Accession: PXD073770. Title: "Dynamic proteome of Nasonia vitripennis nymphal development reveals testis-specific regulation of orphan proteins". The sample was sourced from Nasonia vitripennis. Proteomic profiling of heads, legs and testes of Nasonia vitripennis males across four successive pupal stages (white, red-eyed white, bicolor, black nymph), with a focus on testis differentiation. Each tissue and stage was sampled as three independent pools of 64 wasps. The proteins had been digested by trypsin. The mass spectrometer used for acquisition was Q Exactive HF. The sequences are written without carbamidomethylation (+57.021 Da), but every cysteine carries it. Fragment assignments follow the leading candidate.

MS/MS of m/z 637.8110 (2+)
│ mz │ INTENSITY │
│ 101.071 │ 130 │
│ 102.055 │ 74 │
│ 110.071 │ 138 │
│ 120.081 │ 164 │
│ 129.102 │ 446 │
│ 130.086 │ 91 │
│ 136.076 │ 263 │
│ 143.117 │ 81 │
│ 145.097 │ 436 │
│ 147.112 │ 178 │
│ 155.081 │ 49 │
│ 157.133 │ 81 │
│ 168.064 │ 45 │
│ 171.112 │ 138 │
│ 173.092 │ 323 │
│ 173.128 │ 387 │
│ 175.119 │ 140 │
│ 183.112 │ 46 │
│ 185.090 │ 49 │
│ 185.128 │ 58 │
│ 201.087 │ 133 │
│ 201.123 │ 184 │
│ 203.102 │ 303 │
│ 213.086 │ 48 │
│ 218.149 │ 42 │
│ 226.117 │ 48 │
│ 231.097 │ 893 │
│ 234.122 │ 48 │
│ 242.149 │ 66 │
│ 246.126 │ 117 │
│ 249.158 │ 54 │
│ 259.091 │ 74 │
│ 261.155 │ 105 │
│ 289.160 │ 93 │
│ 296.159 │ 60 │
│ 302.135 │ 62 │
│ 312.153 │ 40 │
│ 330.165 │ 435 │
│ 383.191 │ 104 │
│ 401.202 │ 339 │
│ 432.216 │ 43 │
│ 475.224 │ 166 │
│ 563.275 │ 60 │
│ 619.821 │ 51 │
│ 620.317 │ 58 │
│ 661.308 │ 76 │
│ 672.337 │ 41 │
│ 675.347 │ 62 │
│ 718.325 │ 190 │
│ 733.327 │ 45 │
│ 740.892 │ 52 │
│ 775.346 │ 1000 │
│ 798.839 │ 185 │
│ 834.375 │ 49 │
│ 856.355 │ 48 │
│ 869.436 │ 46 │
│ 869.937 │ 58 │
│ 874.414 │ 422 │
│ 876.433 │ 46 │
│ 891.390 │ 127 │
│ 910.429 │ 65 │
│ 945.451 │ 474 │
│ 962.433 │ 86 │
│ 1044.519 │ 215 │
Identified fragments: 175.119 (y1 +R), 289.160 (y3 +GG), 475.224 (y5 +GE), 661.308 (y6 +W), 718.325 (y7 +G), 775.346 (y8 +G), 874.414 (y9 +V), 945.451 (y10 +A), 1044.519 (y11 +V), 231.097 (b2 +TE), 330.165 (b3 +V), 401.202 (b4 +A), 213.086 (b2-H2O), 312.153 (b3-H2O), 383.191 (b4-H2O), 203.102 (a2), 143.117 (int. VA-CO), 171.112 (int. VA), 102.055 (immonium E)
Peptide: TEVAVGGWGEGGR [99%]
Calculated mass: 1273.6051 Da
Error: +1.8 ppm
Explained intensity: 51%
Source protein: chitinase (100117528, A0A7M7H4J2)
Residues: 104-116
Taxon: Nasonia vitripennis
Measured neutral mass: 1273.607 Da